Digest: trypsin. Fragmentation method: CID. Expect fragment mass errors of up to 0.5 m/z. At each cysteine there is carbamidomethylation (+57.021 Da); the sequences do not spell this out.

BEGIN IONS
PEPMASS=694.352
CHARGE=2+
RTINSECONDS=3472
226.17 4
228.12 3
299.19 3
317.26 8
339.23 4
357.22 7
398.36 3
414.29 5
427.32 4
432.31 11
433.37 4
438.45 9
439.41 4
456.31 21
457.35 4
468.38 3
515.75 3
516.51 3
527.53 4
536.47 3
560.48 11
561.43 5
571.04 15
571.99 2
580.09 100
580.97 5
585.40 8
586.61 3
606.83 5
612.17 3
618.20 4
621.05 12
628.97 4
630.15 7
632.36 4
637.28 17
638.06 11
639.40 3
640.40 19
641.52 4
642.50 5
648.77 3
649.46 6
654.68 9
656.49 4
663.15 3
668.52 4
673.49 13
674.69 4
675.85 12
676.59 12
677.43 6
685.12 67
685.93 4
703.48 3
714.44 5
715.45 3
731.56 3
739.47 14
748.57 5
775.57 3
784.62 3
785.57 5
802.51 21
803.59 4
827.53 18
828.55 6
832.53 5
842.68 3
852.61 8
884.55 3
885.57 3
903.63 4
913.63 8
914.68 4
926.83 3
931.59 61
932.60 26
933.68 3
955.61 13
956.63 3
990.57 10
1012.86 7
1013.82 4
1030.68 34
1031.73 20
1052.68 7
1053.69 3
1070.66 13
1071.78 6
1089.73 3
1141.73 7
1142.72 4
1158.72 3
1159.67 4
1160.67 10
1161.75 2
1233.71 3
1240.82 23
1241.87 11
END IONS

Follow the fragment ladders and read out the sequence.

The precursor m/z of 694.352 at charge 2+ translates to a neutral mass of 1386.689 Da.

y series, read from the C-terminus, beginning at water plus a proton (19.018):
y 632.36: +613.34 = a stretch that the mass alone does not identify
y 703.48: +71.12 = A
y 832.53: +129.05 = E
y 990.57: +158.04 = possibly A + S, or G + T
y 1160.67: +170.10 = possibly A + V, or G + L/I
Gap between the last y ion and the whole peptide (MH+): 227.03 = possibly A + R, or K/Q + V, or L/I + N

b series, read from the N-terminus, starting from a proton (1.007):
b 299.19: +298.18 = a stretch that the mass alone does not identify
b 398.36: +99.17 = V
b 827.53: +429.17 = a stretch that the mass alone does not identify
b 955.61: +128.08 = K/Q
b 1070.66: +115.05 = D
b 1233.71: +163.05 = Y
Step from the final b ion to the whole peptide (MH+ - H2O): 135.98 = a stretch that the mass alone does not identify

Between the cleavages of b 299.19 and y 1160.67, by the precursor mass: 71.16 = A
Between the cleavages of b 827.53 and y 632.36, by the precursor mass: 71.19 = A

The steps fix <gap 227.03>AV<gap 158.04>EAA(K/Q)DY<gap 135.98>, where a mass stands for residues that they leave open.

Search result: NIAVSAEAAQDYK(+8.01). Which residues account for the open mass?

NI accounts for the 227.03 gap (calc. 227.127).
SA accounts for the 158.04 gap (calc. 158.069).
K(+8.01) accounts for the 135.98 gap (calc. 136.109).
Its calculated mass is 1386.687 Da, and the precursor gives 1386.689.

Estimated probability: 99%
Fragment matches:
- 299.19: b3+
- 398.36: b4+
- 468.38: b5-NH3+
- 632.36: y5+
- 685.12: prec-H2O++
- 703.48: y6+
- 739.47: b8-NH3+
- 827.53: b9+
- 828.55: b9+ M+1
- 832.53: y7+
- 955.61: b10+
- 956.63: b10+ M+1
- 990.57: y9+
- 1052.68: b11-H2O+
- 1070.66: b11+
- 1071.78: b11+ M+1
- 1160.67: y11+
- 1161.75: y11+ M+1
- 1233.71: b12+